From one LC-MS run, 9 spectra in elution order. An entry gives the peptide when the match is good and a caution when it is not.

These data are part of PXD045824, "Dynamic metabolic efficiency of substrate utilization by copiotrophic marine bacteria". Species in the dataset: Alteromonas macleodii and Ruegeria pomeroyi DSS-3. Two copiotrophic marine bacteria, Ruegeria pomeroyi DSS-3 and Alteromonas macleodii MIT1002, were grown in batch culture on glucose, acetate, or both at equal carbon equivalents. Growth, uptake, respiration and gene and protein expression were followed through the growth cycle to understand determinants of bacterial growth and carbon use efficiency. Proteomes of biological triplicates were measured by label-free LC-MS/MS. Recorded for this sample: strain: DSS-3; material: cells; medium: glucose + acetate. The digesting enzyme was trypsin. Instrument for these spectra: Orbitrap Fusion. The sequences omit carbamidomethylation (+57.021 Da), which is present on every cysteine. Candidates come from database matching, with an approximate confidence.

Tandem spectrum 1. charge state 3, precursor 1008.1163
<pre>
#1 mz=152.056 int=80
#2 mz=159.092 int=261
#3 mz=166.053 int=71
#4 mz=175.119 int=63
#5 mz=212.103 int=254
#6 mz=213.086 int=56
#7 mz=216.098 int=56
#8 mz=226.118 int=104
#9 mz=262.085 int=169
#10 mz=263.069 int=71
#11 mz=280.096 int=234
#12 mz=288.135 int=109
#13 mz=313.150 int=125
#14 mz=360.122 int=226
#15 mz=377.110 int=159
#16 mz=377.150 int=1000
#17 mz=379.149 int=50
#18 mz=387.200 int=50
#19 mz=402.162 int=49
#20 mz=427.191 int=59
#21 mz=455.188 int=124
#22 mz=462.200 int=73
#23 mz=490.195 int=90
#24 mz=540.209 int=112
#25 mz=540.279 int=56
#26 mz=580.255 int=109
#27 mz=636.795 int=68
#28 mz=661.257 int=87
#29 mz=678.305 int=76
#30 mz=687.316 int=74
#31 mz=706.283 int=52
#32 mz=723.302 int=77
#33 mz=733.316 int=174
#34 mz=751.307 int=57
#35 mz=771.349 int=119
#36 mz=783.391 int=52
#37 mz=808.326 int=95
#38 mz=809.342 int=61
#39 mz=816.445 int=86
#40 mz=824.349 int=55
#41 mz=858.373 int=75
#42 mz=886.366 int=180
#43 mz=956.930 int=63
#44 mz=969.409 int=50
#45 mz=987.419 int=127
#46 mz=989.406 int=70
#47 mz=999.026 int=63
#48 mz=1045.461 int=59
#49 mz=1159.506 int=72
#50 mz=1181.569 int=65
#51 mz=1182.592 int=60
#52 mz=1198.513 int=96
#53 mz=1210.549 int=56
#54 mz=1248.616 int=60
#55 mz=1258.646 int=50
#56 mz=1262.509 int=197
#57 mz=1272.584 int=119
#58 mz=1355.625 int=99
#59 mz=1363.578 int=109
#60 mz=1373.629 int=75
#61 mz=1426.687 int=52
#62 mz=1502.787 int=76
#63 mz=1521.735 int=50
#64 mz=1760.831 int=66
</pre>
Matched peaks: -
Likeliest peptide: no confident match

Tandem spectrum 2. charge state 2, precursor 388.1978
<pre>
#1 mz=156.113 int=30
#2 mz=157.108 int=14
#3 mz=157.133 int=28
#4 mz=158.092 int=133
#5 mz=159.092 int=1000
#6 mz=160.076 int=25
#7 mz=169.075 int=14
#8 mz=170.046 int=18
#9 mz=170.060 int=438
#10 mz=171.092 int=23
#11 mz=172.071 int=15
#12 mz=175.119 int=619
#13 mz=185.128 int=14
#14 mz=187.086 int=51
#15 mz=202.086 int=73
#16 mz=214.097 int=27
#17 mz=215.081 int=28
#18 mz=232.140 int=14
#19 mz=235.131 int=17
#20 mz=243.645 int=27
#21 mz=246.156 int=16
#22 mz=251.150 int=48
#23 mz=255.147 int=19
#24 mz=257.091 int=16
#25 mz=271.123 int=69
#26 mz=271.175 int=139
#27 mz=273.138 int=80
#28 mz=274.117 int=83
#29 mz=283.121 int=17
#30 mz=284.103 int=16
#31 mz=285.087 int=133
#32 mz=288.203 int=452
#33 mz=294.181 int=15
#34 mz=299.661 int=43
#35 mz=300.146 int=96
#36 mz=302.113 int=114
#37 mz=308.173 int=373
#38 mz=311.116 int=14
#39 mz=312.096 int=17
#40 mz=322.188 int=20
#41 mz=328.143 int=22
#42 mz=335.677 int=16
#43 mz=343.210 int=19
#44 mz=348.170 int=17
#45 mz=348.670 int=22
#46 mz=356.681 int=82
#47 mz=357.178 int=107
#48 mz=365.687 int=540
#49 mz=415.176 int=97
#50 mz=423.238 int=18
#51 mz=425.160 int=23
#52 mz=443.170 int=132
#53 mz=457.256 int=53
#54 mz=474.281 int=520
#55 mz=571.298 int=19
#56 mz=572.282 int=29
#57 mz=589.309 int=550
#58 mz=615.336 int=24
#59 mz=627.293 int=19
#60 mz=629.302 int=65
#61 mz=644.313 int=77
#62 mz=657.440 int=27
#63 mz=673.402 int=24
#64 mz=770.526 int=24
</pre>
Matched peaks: -
Likeliest peptide: unknown

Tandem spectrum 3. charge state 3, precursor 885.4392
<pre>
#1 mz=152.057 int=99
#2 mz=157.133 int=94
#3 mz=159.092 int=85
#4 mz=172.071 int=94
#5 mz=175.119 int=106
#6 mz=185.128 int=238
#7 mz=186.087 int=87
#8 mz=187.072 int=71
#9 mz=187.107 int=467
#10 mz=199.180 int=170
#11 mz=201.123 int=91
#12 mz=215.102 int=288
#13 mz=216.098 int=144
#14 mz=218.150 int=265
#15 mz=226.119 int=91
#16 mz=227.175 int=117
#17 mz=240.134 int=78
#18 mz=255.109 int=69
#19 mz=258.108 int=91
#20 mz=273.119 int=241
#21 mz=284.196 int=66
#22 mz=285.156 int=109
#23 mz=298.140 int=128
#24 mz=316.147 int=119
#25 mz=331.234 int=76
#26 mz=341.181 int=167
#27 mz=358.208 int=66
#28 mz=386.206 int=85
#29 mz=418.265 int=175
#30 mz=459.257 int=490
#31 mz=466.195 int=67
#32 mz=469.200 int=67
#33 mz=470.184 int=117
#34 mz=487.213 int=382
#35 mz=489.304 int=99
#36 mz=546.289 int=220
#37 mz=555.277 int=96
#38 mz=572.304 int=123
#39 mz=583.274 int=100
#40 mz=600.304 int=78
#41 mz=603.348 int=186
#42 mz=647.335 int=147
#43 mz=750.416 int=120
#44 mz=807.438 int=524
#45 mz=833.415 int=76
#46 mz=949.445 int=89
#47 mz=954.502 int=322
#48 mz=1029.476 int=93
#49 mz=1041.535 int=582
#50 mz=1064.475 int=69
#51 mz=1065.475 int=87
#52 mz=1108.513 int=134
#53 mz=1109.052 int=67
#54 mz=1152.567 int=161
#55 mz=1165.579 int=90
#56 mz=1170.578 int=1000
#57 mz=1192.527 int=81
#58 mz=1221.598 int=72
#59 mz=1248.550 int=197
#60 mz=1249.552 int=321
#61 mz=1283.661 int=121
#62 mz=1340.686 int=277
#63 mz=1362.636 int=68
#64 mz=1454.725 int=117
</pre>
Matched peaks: -
Likeliest peptide: unknown
Some peaks fit a peptide that may have been co-isolated: DVTNGIESFGFNASIAK (2+), giving 215.102 [b2], 218.150 [y2], 316.147 [b3], 331.234 [y3], 418.265 [y4], 487.213 [b5], 489.304 [y5], 603.348 [y6], 750.416 [y7], 807.438 [y8], 954.502 [y9], 1041.535 [y10], 1170.578 [y11], 1283.661 [y12], 1340.686 [y13], 1454.725 [y14]

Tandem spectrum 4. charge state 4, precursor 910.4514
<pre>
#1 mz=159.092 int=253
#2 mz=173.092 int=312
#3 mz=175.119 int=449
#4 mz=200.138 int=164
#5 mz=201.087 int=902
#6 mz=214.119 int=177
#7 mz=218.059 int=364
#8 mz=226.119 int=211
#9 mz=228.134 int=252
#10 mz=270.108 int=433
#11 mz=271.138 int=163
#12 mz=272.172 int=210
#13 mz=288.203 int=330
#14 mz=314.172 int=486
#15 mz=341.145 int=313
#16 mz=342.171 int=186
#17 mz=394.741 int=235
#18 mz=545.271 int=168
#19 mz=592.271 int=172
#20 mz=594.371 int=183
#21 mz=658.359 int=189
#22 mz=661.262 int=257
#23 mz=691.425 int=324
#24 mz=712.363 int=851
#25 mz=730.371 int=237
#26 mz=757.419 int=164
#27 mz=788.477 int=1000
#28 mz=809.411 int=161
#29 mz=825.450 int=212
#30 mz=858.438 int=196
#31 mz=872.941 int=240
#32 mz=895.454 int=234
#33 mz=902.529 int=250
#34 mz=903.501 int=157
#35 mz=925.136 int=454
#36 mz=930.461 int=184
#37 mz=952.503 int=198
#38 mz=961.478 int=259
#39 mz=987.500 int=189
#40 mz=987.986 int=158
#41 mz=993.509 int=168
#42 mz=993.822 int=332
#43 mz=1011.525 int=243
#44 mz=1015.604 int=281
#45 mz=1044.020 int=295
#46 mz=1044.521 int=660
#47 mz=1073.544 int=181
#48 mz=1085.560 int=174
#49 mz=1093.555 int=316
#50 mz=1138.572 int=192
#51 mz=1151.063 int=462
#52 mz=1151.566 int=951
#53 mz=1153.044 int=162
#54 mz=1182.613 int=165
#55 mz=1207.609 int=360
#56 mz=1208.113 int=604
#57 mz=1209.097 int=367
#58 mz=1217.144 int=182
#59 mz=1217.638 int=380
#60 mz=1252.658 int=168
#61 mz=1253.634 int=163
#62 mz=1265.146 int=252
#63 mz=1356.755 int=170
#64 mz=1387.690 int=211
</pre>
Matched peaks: -
Likeliest peptide: unknown
Some peaks fit a peptide that may have been co-isolated: GCVDQTPPPQGDGCAEAQEWVNNILNPPPPKPR (4+), giving 175.119 [y1], 218.059 [b2], 272.172 [y2], 594.371 [y5], 661.262 [b6], 691.425 [y6], 788.477 [y7], 1015.604 [y9]

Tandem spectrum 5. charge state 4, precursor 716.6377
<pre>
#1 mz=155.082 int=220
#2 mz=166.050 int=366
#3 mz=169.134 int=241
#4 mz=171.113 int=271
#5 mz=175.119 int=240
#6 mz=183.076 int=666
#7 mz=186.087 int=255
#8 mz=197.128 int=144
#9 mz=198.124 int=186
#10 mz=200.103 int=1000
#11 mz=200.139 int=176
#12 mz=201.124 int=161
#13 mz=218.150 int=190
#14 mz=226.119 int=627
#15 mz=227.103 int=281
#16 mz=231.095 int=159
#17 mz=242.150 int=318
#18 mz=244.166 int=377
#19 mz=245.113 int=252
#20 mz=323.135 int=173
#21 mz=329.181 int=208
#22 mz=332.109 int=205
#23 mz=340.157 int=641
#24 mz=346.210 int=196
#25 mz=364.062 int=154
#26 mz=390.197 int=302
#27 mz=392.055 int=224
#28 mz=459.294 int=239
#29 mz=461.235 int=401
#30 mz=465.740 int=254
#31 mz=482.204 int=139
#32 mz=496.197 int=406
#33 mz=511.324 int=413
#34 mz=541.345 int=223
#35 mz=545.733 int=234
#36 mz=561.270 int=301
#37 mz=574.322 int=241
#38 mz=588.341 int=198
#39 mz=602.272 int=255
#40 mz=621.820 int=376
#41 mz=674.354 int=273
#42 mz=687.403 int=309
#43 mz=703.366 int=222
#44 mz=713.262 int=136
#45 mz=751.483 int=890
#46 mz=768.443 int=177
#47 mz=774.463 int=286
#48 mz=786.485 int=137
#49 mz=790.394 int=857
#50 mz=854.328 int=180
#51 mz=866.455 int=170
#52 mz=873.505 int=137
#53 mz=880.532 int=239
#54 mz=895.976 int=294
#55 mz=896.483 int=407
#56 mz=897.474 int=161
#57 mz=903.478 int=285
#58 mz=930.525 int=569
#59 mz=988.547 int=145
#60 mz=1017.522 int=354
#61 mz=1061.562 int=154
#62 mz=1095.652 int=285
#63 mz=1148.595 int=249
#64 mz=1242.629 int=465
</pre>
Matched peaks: -
Likeliest peptide: unidentified

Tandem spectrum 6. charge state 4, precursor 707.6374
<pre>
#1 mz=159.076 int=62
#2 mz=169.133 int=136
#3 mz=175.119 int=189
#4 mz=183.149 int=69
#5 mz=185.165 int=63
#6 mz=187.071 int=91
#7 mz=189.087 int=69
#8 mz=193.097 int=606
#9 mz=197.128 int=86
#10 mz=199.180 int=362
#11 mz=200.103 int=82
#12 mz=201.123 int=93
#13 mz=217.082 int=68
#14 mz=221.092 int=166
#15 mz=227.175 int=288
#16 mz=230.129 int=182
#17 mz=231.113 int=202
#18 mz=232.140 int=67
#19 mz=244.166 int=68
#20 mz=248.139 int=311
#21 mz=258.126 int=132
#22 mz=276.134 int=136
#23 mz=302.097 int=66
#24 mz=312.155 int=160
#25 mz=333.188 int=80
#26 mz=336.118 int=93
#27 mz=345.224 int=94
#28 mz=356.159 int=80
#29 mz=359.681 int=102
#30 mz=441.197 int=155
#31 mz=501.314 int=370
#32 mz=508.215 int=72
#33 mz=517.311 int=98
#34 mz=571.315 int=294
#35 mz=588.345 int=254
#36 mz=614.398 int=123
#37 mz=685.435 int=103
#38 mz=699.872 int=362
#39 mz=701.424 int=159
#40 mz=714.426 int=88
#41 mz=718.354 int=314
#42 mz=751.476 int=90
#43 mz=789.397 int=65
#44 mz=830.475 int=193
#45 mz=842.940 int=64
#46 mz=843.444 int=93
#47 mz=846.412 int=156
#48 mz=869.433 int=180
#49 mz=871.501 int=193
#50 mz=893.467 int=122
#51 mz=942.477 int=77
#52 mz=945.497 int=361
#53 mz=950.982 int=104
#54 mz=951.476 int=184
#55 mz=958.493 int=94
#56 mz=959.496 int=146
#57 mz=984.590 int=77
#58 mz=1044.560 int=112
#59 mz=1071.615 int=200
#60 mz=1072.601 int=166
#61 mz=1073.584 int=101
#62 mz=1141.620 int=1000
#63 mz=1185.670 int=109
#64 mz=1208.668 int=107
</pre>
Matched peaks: -
Likeliest peptide: no reliable match

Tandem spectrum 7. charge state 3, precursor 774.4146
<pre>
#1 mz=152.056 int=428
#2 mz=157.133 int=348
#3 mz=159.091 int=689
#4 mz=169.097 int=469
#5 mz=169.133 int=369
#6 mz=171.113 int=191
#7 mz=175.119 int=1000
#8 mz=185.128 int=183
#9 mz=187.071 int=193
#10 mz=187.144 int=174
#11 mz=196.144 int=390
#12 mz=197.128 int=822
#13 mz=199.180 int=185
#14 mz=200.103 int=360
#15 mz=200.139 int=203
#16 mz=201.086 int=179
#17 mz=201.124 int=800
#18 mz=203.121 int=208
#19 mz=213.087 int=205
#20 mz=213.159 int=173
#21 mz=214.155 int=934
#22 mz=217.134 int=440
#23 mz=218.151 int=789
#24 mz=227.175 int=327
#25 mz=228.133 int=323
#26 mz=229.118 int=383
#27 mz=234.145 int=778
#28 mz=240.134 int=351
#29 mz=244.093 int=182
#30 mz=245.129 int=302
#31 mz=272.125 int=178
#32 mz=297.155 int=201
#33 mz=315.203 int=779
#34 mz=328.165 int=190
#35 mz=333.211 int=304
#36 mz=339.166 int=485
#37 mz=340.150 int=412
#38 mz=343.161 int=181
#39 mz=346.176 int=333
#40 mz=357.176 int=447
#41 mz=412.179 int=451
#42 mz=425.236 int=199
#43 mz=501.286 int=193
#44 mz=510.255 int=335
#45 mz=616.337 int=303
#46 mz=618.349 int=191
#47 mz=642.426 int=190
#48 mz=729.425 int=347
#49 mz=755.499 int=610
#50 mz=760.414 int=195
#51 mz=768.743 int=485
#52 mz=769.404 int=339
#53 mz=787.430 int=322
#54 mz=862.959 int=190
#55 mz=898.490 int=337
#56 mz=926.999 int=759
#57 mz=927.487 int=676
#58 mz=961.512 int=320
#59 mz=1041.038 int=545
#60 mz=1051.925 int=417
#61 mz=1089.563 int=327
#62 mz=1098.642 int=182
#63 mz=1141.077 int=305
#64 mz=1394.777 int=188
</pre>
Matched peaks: 175.119 [y1 +R], 642.426 [y5], 755.499 [y6 +I], 1098.642 [y9 +DEV], 1394.777 [y12 +PAQ], 343.161 [b4], 768.743 [p-NH3(3+)]
Likeliest peptide: AAAEALGDDLPAQDEVIQLLIR
Probability correct: 60%

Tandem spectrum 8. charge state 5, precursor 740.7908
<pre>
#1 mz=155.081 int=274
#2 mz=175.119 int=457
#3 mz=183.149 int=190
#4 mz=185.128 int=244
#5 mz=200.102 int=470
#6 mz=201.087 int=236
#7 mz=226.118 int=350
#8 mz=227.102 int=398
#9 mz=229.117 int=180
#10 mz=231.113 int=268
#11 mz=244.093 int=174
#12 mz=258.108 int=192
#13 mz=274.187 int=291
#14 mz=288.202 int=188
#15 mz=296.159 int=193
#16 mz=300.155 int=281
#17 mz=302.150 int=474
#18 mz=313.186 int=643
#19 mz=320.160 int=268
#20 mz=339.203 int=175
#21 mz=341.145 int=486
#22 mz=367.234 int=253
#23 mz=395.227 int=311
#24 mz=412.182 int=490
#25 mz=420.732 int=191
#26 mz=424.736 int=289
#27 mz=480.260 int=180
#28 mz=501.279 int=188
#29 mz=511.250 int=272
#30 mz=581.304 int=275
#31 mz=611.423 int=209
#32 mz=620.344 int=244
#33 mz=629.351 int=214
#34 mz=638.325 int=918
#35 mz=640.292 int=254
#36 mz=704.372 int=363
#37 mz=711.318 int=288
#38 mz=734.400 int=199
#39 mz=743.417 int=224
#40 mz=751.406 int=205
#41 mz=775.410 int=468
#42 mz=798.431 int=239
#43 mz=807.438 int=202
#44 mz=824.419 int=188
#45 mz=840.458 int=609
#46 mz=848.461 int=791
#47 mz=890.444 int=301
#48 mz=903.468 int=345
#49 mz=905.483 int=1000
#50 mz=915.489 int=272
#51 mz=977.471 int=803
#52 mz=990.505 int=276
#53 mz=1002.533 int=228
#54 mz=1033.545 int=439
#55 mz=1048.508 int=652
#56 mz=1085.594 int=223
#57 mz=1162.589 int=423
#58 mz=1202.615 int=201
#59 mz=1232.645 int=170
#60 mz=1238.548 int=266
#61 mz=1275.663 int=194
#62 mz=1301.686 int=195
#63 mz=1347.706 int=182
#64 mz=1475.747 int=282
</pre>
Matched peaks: -
Likeliest peptide: not identified

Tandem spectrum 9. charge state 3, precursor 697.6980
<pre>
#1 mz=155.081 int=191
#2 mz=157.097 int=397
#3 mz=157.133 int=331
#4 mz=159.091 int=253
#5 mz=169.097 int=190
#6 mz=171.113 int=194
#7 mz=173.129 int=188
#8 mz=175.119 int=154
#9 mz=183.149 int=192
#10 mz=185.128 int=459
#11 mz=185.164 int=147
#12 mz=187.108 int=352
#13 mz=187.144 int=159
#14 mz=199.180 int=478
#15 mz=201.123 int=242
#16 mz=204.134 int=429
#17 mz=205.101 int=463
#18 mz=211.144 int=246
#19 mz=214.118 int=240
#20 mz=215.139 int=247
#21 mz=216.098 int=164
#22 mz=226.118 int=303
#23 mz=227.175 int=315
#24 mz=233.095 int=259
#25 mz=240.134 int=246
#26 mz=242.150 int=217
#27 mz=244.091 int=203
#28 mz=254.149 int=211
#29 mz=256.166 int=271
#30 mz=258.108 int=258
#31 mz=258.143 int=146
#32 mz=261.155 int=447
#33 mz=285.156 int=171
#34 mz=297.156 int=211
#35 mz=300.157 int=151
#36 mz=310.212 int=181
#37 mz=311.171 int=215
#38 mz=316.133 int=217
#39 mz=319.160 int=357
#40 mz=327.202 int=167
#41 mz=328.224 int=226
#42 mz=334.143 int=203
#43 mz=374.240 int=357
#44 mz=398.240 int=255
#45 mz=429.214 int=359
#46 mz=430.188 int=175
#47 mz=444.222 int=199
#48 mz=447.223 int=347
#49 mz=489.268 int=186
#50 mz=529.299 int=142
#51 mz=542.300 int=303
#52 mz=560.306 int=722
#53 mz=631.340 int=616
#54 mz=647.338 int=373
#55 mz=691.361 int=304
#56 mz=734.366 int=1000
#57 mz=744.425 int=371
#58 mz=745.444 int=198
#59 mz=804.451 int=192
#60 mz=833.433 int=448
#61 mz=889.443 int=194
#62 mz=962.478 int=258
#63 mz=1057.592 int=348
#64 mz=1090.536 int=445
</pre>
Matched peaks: -
Likeliest peptide: unidentified